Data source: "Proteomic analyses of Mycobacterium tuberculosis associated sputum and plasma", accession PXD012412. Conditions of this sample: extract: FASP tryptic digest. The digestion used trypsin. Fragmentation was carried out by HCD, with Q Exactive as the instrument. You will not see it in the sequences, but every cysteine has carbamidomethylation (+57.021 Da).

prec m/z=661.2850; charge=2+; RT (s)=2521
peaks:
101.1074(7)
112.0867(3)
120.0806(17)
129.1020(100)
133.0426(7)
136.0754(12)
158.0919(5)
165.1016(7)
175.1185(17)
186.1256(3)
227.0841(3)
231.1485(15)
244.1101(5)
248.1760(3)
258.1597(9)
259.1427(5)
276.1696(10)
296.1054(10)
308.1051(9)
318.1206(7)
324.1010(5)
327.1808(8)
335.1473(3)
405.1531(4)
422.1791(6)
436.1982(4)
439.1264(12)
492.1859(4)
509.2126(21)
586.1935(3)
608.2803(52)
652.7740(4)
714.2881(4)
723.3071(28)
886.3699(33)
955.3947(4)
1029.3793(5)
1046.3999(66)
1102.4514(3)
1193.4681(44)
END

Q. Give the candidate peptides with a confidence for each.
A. {"KFCYDVSSCR": 0.99}

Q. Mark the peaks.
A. 101.11 is a(1) | 112.09 is Imm-R-NH3 | 120.08 is Imm-F | 133.04 is Imm-C(cam) | 136.08 is Imm-Y | 158.09 is y(1)-NH3 | 175.12 is y(1) | 248.18 is a(2) | 258.16 is b(2)-H2O | 259.14 is b(2)-NH3 | 276.17 is b(2) | 296.11 is internal CY-CO | 308.11 is internal FC | 318.12 is y(2)-NH3 | 324.10 is internal CY | 335.15 is y(2) | 405.15 is y(3)-NH3 | 422.18 is y(3) | 436.20 is b(3) | 439.13 is internal CYD | 492.19 is y(4)-NH3 | 509.21 is y(4) | 586.19 is internal FCYD | 608.28 is y(5) | 652.77 is prec-NH3++ | 714.29 is b(5) | 723.31 is y(6) | 886.37 is y(7) | 1029.38 is y(8)-NH3 | 1046.40 is y(8) | 1193.47 is y(9)

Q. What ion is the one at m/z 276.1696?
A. Ion b(2) is the peak at m/z 276.1696: the first 2 residues (KF), charge 1+.

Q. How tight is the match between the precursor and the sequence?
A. The calculated value is m/z 661.2868, and the resulting error is -2.8 ppm.

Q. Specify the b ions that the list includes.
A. b2, b3 and b5.